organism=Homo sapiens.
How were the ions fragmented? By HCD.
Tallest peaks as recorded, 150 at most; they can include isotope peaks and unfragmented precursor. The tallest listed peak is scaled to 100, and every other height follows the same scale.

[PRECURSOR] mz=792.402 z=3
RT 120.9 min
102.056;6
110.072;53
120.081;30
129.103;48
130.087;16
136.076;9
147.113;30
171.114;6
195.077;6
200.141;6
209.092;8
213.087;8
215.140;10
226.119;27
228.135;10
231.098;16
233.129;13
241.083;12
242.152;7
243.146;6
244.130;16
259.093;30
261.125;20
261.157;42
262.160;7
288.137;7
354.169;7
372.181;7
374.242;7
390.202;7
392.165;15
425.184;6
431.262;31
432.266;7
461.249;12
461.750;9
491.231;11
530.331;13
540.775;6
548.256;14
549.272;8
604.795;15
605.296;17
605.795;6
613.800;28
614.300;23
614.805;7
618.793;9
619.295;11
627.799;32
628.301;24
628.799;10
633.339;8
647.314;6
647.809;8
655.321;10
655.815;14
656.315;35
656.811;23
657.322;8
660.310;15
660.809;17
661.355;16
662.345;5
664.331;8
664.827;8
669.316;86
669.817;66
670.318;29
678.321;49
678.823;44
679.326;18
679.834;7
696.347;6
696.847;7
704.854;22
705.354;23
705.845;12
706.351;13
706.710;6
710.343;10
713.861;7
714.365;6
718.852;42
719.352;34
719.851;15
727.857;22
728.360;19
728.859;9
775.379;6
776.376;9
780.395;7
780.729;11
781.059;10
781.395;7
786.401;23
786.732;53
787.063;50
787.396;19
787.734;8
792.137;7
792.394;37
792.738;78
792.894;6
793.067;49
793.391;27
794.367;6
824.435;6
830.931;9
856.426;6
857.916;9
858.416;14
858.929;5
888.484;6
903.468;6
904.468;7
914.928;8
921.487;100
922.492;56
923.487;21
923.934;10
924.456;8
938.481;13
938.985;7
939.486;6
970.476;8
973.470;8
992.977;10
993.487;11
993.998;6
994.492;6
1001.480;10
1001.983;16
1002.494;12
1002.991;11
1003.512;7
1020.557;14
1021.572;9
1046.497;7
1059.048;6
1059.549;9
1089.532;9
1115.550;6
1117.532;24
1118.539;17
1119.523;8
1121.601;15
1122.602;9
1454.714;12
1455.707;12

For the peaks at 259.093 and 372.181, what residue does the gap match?
Peak-to-peak difference 113.088; matches leucine or isoleucine (L/I), residue mass 113.084.

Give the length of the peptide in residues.
Its length is 20 residues.

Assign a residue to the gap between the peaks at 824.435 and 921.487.
The two peaks differ by 97.052; this matches proline (P), residue mass 97.053.

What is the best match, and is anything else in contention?
EELQAERNFHTVPYMVGINK
Estimated confidence: very high

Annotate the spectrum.
y1 (147.11), y2 (261.16), y3 (374.24), y4 (431.26), y5 (530.33), y7 (824.44), y8 (921.49), y8++ (461.25), y9 (1020.56), y10 (1121.60), y16++ (938.48), y18++ (1059.05), b2 (259.09), b3 (372.18), b7 (856.43), b9 (1117.53), b10++ (627.80), b11++ (678.32), b12 (1454.71), b12++ (727.86), b13++ (776.38), b14++ (857.92), b17++ (1001.48), y1-H2O (129.10), y1-NH3 (130.09), y2-H2O (243.15), y2-NH3 (244.13), y8-NH3 (904.47), b2-H2O (241.08), b3-H2O (354.17), b10-H2O++ (618.79), b11-H2O++ (669.32), b12-H2O++ (718.85), b15-NH3++ (914.93), b17-NH3++ (992.98), a1 (102.06), a2 (231.10), a9 (1089.53), parent-H2O+++ (786.40), parent-NH3+++ (786.73), internal GI (171.11), internal IN-CO (200.14), internal IN (228.14), internal PY-CO (233.13), internal LQ (242.15), internal PY (261.13), internal MVG (288.14), internal PYM (392.17), internal VPYM (491.23), internal PYMVG (548.26), imm H (110.07), imm F (120.08), imm Y (136.08), y2 iso1 (262.16), y4 iso1 (432.27), y8++ iso1 (461.75), b10-H2O++ iso1 (619.30), b10++ iso1 (628.30), b10++ iso2 (628.80), b11-H2O++ iso1 (669.82), b11-H2O++ iso2 (670.32), b11++ iso1 (678.82), b11++ iso2 (679.33), b11++ iso3 (679.83), b12-H2O++ iso1 (719.35), b12-H2O++ iso2 (719.85), b12++ iso1 (728.36), b12++ iso2 (728.86), parent-NH3+++ iso1 (787.06), parent-NH3+++ iso2 (787.40), parent-NH3+++ iso3 (787.73), b14++ iso1 (858.42), y8 iso1 (922.49), y8 iso2 (923.49), y16++ iso1 (938.99), y16++ iso2 (939.49), b17-NH3++ iso1 (993.49), b17++ iso1 (1001.98), y18++ iso1 (1059.55), b9 iso1 (1118.54), y10 iso1 (1122.60), b12 iso1 (1455.71)